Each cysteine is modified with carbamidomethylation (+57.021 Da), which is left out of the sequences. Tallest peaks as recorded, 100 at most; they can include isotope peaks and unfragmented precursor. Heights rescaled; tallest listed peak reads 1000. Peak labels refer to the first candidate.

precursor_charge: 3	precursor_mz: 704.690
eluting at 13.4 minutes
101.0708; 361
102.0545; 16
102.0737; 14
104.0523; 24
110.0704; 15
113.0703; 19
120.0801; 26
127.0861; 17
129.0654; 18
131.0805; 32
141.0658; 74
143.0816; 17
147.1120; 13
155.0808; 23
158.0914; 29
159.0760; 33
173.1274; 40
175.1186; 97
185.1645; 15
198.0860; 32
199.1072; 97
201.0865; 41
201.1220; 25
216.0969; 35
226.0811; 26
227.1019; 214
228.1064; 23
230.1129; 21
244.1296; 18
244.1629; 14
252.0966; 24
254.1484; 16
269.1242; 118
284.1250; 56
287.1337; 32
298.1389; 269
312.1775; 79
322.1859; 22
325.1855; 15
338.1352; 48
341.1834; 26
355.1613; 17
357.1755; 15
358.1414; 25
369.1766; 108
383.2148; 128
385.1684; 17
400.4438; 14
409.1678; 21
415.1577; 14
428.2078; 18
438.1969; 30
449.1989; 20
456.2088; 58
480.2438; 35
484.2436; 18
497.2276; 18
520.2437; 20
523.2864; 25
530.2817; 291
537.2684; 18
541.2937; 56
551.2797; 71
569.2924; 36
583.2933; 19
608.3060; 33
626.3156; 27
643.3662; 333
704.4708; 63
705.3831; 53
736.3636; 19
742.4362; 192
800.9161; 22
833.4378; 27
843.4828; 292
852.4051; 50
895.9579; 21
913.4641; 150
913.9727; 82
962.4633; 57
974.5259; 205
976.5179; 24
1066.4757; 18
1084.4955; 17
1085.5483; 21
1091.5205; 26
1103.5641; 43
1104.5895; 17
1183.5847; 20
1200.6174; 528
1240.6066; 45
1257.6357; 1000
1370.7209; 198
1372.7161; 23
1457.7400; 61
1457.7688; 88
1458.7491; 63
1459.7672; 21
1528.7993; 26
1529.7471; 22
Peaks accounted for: 175.1186 = y(1), 312.1775 = y(2), 383.2148 = y(3), 530.2817 = y(4), 643.3662 = y(5), 322.1859 = y(5)^2, 742.4362 = y(6), 843.4828 = y(7), 974.5259 = y(8), 1103.5641 = y(9), 1200.6174 = y(10), 1257.6357 = y(11), 1370.7209 = y(12), 1528.7993 = y(14), 913.4641 = y(17)^2, 159.0760 = b(2), 287.1337 = b(3), 158.0914 = y(1)-17, 1085.5483 = y(9)-18, 1183.5847 = y(10)-17, 1240.6066 = y(11)-17, 141.0658 = b(2)-18, 269.1242 = b(3)-18, 131.0805 = a(2), 127.0861 = GP-28 internal, 143.0816 = AA internal, 155.0808 = GP internal, 173.1274 = SL-28 internal, 198.0860 = SQ-18 internal, 199.1072 = PE-28 internal, 201.0865 = EA internal, 201.1220 = SL internal, 216.0969 = SQ internal, 227.1019 = PE internal, 230.1129 = AAS internal, 284.1250 = GPE internal, 298.1389 = PEA internal, 355.1613 = QPE internal, 358.1414 = PEM internal, 369.1766 = PEAA internal, 456.2088 = PEAAS internal, 569.2924 = PEAASL internal, 101.0708 = imm. Q, 102.0545 = imm. E, 104.0523 = imm. M, 110.0704 = imm. H, 120.0801 = imm. F, 102.0737 = imm. Q 13C, 228.1064 = PE internal 13C, 913.9727 = y(17)^2 13C
Best candidate: ASQPEAASLGPEMTVLFAHR
Conf.: confident
Not ruled out: none
Chemical formula: C92H146N26O29S; Calculated mass: 2111.0470 Da; Bonds covered: 15 of 19; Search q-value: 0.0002; Measured neutral mass: 2111.048 Da

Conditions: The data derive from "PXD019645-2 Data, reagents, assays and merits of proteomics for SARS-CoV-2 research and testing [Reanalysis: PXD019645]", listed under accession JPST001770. Protease used: trypsin. Instrument of acquisition: Orbitrap Fusion Lumos.